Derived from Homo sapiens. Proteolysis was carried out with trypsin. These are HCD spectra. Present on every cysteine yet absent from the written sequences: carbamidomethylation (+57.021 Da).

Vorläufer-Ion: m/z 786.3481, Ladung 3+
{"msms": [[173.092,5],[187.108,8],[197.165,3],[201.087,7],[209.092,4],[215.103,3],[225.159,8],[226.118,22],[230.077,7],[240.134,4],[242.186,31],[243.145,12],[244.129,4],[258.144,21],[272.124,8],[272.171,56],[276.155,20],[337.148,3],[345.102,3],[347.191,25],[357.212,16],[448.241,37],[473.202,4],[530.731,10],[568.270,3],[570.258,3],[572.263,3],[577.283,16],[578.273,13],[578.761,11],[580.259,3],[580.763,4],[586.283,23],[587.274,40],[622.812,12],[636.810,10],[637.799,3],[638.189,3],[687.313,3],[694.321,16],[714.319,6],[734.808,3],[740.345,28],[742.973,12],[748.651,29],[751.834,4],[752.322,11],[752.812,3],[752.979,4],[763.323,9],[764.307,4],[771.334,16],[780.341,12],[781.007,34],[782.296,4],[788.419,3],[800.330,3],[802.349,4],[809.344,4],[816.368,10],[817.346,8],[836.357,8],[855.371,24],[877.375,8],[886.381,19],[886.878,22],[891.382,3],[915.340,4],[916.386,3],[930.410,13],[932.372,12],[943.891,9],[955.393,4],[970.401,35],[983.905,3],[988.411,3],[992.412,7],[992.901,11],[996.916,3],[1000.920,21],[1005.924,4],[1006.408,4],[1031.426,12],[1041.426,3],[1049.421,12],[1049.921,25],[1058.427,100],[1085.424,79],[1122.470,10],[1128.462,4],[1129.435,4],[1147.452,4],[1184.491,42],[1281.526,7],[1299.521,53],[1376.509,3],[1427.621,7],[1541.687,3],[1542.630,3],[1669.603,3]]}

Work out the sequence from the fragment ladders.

From precursor m/z 786.3481 and charge 3+, the neutral mass comes to 2356.022 Da.

From the C-terminus, the y series, with water plus one proton (19.018) as its origin:
y2 276.155: +257.137 = a gap consistent with E + K, or R + T
y3 347.191: +71.036 = A
y4 448.241: +101.050 = T
y5 577.283: +129.042 = E
y6 740.345: +163.062 = Y
y7 855.371: +115.026 = D
y8 970.401: +115.030 = D
y9 1085.424: +115.023 = D
y10 1184.491: +99.067 = V
y11 1299.521: +115.030 = D
y12 1427.621: +128.100 = K
MH+ exceeds the last y ion by 929.41, corresponding to residues left unassigned

b ions: N-terminus first, starting mass one proton (1.007):
b2 242.186: +241.179 = a gap consistent with K + L/I
b3 357.212: +115.026 = D
b5 586.283: +229.071 = a gap consistent with D + N
b7 816.368: +230.085 = a gap consistent with E + T
b8 930.410: +114.042 = N

Putting the steps together: {241.179}D{229.071}{230.085}NKDVDDDYETA{257.137}. This is not a full sequence.

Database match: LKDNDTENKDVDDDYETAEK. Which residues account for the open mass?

- LK: calculated 241.179, observed 241.179
- ND: calculated 229.070, observed 229.071
- TE: calculated 230.090, observed 230.085
- EK: calculated 257.138, observed 257.137
Calculated mass 2356.019 Da; observed 2356.022 Da.

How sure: 0.99
Fragment annotation: 1058.43 y18++ | 1085.42 y9+ | 1299.52 y11+ | 1184.49 y10+ | 587.27 b10++ | 448.24 y4+ | 970.40 y8+ | 242.19 b2+ | 748.65 y19+++ | 740.35 y6+ | 347.19 y3+ | 1049.92 y18-NH3++ | 855.37 y7+ | 586.28 b5+ | 886.88 y15++ isotope | 1000.92 y17++ | 258.14 y2-H2O+ | 276.16 y2+ | 886.38 y15++ | 771.33 y13++ | 694.32 b12++ | 357.21 b3+ | 577.28 y5+ | 578.27 b10-H2O++ | 930.41 b8+ | 243.15 internal NK | 1049.42 y18-H2O++ | 780.34 parent-H2O+++ | 578.76 b10-NH3++ | 1122.47 y19++ | 636.81 b11++ | 816.37 b7+ | 943.89 y16++ | 225.16 b2-NH3+ | 877.38 y15-H2O++ | 187.11 internal DV-CO | 1427.62 y12+ | 201.09 internal AE | 230.08 internal DN | 1281.53 y11-H2O+ | 992.41 y17-NH3++ | 714.32 y12++ | 173.09 internal TA | 1005.92 b17++ | 955.39 b16++ | 244.13 internal KD | 751.83 b13++ | 473.20 internal KDND | 809.34 b14++ | 996.92 b17-H2O++ | 345.10 internal DND | 215.10 internal DV | 800.33 b14-H2O++ | 568.27 b5-H2O+